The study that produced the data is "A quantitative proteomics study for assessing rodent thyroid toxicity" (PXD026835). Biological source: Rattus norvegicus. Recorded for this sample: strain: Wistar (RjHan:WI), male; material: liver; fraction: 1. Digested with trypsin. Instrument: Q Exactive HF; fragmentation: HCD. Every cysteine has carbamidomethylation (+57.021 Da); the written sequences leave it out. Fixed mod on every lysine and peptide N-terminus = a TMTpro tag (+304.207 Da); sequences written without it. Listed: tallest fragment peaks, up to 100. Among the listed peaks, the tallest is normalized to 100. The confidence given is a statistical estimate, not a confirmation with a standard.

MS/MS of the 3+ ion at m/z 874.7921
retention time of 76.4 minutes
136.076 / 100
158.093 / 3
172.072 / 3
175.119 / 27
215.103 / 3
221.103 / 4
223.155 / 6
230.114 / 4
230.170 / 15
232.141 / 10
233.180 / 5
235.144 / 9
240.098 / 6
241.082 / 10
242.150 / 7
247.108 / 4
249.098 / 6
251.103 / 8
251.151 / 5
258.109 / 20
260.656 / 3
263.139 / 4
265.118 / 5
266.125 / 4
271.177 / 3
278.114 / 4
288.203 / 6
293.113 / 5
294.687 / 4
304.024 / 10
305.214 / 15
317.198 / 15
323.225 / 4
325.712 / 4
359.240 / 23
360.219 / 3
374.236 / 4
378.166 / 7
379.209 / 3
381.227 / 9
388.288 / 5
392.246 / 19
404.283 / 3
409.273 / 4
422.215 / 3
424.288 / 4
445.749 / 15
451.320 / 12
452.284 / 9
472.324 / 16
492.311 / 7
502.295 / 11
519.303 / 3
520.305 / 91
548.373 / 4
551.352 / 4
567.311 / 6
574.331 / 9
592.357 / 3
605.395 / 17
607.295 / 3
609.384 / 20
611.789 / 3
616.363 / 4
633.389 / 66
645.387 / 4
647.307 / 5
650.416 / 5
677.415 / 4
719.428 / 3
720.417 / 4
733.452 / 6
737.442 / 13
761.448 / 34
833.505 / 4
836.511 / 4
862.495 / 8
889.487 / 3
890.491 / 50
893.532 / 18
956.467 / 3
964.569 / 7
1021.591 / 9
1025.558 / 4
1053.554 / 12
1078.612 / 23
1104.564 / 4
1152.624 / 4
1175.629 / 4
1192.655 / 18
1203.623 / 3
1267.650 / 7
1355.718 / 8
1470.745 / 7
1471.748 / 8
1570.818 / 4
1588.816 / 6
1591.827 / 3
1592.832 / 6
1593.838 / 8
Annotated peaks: y1 (175.119), y2 (288.203), y3 (359.240), y4 (472.324), y5 (609.384), y6 (737.442), y7 (836.511), y8 (893.532), y9 (964.569), y10 (1021.591), y11 (1078.612), y12 (1192.655), y13 (1355.718), y14 (1470.745), b1 (392.246), b2 (520.305), b3 (633.389), b4 (761.448), b5 (890.491), b6 (1053.554), b7 (1152.624), b8 (1267.650), y1-NH3 (158.093), y2-NH3 (271.177), y5-NH3 (592.357), y6-NH3 (720.417), y12-NH3 (1175.629), b2-H2O (502.295), b3-NH3 (616.363), a2 (492.311), a3 (605.395), a4 (733.452), a5 (862.495), a6 (1025.558), int NG (172.072), int VD (215.103), int HI-CO (223.155), int QE-CO (230.114), int YV-CO (235.144), int QE-H2O (240.098), int QI (242.150), int HI (251.151), int QE (258.109), int YV (263.139), int EY-CO (265.118), int QH (266.125), int YN (278.114), int EY (293.113), int YVD (378.166), int QHI (379.209), int GVQH (422.215), Y immonium (136.076), whole tag (305.214), y14 M+1 (1471.748)
Peptide candidates:
* SQIQEYVDYNGGAGVQHIALR (high)
Modified residues: only the fixed ones | Formula: C109[13C]7H181N31[15N]2O36 | Calculated monoisotopic mass: 2621.3523 Da | Bond coverage: 20 of 20 | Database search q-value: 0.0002 | Source protein: 4-hydroxyphenylpyruvate dioxygenase (Hpd, P32755)